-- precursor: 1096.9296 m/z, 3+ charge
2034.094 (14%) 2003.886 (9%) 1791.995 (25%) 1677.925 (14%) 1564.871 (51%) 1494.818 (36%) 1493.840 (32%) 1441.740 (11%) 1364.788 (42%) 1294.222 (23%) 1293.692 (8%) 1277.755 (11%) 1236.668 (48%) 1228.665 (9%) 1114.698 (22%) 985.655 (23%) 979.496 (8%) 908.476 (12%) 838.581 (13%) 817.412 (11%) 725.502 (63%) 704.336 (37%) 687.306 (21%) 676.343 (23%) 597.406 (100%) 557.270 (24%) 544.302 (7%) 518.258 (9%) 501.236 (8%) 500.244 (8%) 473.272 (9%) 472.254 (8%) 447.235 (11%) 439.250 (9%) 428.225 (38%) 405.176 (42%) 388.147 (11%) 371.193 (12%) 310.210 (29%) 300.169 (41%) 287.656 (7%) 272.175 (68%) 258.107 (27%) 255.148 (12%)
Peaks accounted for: 258.107: int QE | 272.175: a2+ | 300.169: b2+ | 310.210: int LPV | 371.193: int IQE | 405.176: int QEF | 428.225: b3+ | 439.250: int PVLE | 518.258: int IQEF | 557.270: b4+ | 597.406: y5+ | 676.343: a5+ | 687.306: b5-NH3+ | 704.336: b5+ | 725.502: y6+ | 817.412: b6+ | 838.581: y7+ | 985.655: y8+ | 1114.698: y9+ | 1236.668: y21++ | 1277.755: y10+ | 1364.788: y11+ | 1493.840: y12+ | 1564.871: y13+ | 1677.925: y14+ | 1791.995: y15+ | 2034.094: y17+
Best match: WIQEFLPVLENQNLAESYEFIKPLVIR
Estimated confidence: very high
Modified residues: none; Formula: C156H238N36O42; Mass error: +2.3 ppm; Intensity explained: 81%; Cleavages seen: 17 of 26; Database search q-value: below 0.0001; Residues the ladder does not order: W1-I2, P7-E10, N11-Q12, P23-R27

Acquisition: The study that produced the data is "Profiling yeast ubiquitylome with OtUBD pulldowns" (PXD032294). The biological source of the sample is Saccharomyces cerevisiae. Digestion of the proteins employed trypsin. Mass spectrometer used: Q Exactive.